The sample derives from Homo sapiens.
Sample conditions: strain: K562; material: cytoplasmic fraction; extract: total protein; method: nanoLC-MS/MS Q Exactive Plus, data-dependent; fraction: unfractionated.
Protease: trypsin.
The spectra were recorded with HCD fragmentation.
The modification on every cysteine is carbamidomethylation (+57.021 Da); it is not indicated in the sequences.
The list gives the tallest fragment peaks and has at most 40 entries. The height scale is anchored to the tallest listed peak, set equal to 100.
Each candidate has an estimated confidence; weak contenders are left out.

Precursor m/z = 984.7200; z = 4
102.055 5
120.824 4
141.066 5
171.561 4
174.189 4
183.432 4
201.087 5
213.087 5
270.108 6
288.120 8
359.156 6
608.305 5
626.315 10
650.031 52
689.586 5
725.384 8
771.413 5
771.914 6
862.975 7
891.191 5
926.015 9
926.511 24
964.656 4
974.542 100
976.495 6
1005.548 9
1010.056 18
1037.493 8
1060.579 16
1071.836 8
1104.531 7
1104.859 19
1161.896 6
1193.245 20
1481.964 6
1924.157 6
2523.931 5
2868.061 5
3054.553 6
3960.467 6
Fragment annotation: 102.055 immonium E, 141.066 b(2)-H2O, 201.087 int(EA), 213.087 int(PD), 270.108 b(3)-H2O, 288.120 b(3), 359.156 b(4), 608.305 b(7)-H2O, 626.315 b(7), 650.031 y(17)^3+, 725.384 b(8), 771.413 y(13)^2+, 771.914 y(13)^2+ 13C, 926.015 y(16)^2+, 974.542 y(17)^2+, 1005.548 y(8), 1010.056 y(18)^2+, 1037.493 y(27)^3+, 1060.579 y(19)^2+, 1193.245 y(32)^3+
Proposed peptides: {"GTEAPAVVTEEEDDDEETAPPVIAPRPDHTKSIYTR": "90%"}
Modifications: none | Elemental formula: C168H263N45O64 | Monoisotopic mass: 3934.8708 Da | Precursor error: -5.1 ppm | Neutral mass: 3934.851 Da